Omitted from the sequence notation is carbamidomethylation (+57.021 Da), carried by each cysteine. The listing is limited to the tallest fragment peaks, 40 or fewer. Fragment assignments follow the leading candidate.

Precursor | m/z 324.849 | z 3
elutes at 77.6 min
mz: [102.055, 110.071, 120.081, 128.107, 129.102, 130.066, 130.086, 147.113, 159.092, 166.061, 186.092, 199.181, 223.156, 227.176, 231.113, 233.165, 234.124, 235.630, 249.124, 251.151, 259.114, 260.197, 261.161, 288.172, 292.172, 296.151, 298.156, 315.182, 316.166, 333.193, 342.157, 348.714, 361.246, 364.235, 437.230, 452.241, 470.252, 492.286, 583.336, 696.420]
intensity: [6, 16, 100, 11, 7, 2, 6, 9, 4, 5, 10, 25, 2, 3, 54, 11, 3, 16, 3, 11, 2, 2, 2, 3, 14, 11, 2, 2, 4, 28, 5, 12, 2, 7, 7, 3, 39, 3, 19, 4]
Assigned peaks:
- 147.113: y1
- 333.193: y2
- 470.252: y3
- 235.630: y3++
- 583.336: y4
- 292.172: y4++
- 696.420: y5
- 348.714: y5++
- 129.102: y1-H2O
- 130.086: y1-NH3
- 315.182: y2-H2O
- 316.166: y2-NH3
- 452.241: y3-H2O
- 102.055: a1
- 249.124: a2
- 199.181: LI-CO internal
- 223.156: IH-CO internal
- 227.176: LI internal
- 233.165: FL-CO internal
- 251.151: IH internal
- 261.161: FL internal
- 364.235: LIH internal
- 437.230: IHW internal
- 110.071: imm(H)
- 120.081: imm(F)
- 159.092: imm(W)
Sequence: EFLIHWK
Conf.: near certain
Other contenders: none found
Monoisotopic mass: 971.5229 Da; Backbone bonds with an ion: 5 of 6; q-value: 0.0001; Observed mass: 971.525 Da

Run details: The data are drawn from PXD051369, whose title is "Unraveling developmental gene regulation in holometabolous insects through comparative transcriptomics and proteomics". Source species: Bombyx mori. Conditions of this sample: material: whole animal; time: pupa, day 3 post-pupation; stage: pupa. Cleavage enzyme: trypsin. Instrument: Orbitrap Exploris 480, HCD.